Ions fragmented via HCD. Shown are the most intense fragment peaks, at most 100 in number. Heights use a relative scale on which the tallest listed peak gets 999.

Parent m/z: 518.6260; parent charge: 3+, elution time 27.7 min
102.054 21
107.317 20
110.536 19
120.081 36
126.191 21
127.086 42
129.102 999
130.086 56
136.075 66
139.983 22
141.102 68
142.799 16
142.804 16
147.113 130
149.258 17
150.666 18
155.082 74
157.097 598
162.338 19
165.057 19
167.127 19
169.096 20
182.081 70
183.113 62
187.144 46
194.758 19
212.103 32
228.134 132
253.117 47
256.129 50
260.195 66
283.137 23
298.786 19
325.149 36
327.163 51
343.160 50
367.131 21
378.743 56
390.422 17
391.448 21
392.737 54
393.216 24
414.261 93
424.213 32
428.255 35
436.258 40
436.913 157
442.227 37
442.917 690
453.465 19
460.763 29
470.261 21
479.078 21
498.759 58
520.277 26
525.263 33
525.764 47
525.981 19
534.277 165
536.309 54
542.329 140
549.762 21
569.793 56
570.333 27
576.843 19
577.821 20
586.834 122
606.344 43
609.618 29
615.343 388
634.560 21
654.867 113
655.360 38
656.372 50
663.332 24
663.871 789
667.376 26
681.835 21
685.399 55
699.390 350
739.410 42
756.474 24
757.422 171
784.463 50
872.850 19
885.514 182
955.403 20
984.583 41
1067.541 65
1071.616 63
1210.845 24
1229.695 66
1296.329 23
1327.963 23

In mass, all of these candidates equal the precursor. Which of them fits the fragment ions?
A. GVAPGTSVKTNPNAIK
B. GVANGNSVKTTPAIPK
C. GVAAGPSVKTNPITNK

Option A.

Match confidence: confident, 99%
Marked peaks: 127.086 = int PG-CO, 129.102 = a2, 130.086 = y1-NH3, 141.102 = int AP-CO, 147.113 = y1, 155.082 = int PG, 157.097 = b2, 169.096 = int AP, 212.103 = int NP, 228.134 = b3, 256.129 = int PGT, 260.195 = y2, 283.137 = int PNA, 327.163 = int APGT, 343.160 = int PGTS, 442.227 = int PGTSV, 442.917 = y13^3, 536.309 = y10^2, 542.329 = y5, 586.834 = y11^2, 606.344 = y12-H2O^2, 615.343 = y12^2, 654.867 = y13-H2O^2, 655.360 = y13-NH3^2, 656.372 = y6, 663.871 = y13^2, 699.390 = y14^2, 739.410 = y7-H2O, 757.422 = y7, 885.514 = y8, 984.583 = y9, 1071.616 = y10